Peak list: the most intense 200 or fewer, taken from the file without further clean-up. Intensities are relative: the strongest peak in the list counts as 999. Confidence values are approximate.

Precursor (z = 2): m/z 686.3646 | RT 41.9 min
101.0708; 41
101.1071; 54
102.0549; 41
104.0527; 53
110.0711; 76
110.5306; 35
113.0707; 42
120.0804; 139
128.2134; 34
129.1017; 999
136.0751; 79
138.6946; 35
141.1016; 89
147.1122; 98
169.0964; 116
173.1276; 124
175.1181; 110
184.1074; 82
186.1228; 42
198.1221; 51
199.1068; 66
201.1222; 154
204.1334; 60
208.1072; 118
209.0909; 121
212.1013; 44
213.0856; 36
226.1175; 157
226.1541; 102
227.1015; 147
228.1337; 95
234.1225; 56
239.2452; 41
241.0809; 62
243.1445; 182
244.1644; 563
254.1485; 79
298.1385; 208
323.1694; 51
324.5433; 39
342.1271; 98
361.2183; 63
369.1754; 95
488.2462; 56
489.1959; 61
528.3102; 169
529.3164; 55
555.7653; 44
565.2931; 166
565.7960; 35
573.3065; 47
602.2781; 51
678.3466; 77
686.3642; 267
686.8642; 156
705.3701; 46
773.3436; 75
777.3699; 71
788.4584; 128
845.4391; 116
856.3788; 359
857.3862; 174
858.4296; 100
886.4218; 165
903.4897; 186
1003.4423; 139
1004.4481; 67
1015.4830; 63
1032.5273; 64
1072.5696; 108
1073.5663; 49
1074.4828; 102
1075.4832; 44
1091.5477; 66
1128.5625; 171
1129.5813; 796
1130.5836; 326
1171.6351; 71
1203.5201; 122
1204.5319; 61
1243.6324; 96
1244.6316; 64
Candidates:
  KNPEDFLGGGLPK, probability 99%
Chemical formula: C62H98N16O19
Theoretical neutral mass: 1370.7194 Da
Backbone bonds with an ion: 9 of 12
Explained peaks:
y(1)-H2O: 129.10
y(11): 1129.58
y(2): 244.16
y(11) isotope: 1130.58
precursor(2+): 686.36
y(9): 903.49
b(2): 243.14
b(11): 1128.56
y(6): 528.31
y(11)(2+): 565.29
b(2)-NH3: 226.12
precursor(2+) isotope: 686.86
F immonium: 120.08
y(8): 788.46
y(2)-H2O: 226.15
y(1): 147.11
PED internal: 342.13
y(12): 1243.63
LGG internal: 228.13
y(12) isotope: 1244.63
y(10): 1032.53
b(10): 1015.48
PEDF internal: 489.20
y(6) isotope: 529.32
a(1): 101.11
PEDFL internal: 602.28
b(3)-NH3: 323.17
E immonium: 102.05
y(11)(2+) isotope: 565.80

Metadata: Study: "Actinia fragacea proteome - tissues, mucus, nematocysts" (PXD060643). Source species: Actinia fragacea. Enzyme: trypsin. Spectra from Q Exactive HF.